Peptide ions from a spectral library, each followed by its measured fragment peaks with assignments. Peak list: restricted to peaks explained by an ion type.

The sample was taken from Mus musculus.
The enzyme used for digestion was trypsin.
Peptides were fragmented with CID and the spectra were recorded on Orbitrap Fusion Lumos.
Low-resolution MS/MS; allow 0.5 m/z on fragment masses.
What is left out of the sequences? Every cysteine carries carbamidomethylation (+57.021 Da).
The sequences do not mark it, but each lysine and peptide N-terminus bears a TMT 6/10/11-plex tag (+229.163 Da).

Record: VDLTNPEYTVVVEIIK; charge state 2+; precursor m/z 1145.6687
376.22:12 [y1]
444.29:28 [b2]
489.41:13 [y2]
602.27:25 [y3]
731.40:37 [y4]
755.25:16 [b5-NH3]
772.24:68 [b5]
773.35:12 [b5 13C]
830.39:27 [y5]
929.49:30 [y6]
998.54:16 [b7]
1129.58:35 [y8]
1130.48:17 [y8 13C]
1262.59:10 [b9]
1292.73:25 [y9]
1343.58:14 [b10-H2O]
1361.79:12 [b10]
1403.77:10 [y10-H2O]
1421.89:15 [y10]
1460.92:22 [b11]
1519.01:100 [y11]
1520.01:12 [y11 13C]
1559.91:24 [b12]
1632.94:31 [y12]
1688.89:46 [b13]
1734.14:22 [y13]
1846.90:28 [y14]
1914.88:29 [b15]
1961.88:14 [y15]
Est. probability: 0.99

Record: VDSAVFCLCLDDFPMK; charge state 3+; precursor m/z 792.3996
376.23:16 [y1]
561.37:12 [b8^2]
604.39:100 [y3]
605.38:16 [y3 13C]
641.14:10 [b9^2]
698.00:14 [b10^2]
701.32:28 [b5]
751.34:14 [y4]
813.04:15 [b12^2]
848.44:19 [b6]
886.43:47 [b13^2]
1000.61:5 [b15^2]
1121.58:22 [b8]
Est. probability: 0.99

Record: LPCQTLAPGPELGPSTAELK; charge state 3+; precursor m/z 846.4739
376.34:31 [y1]
618.48:13 [y3]
637.44:10 [y10^2]
798.42:10 [y14^2]
811.26:36 [b5-H2O]
822.43:27 [b14-H2O^2 or b14-NH3^2]
831.36:25 [b14^2]
942.41:18 [b6]
943.41:13 [b6 13C]
974.42:11 [y7]
1013.51:92 [b7]
1014.59:100 [y8-NH3]
1015.59:47 [y8-NH3 13C]
1031.60:21 [y8]
Est. probability: 0.99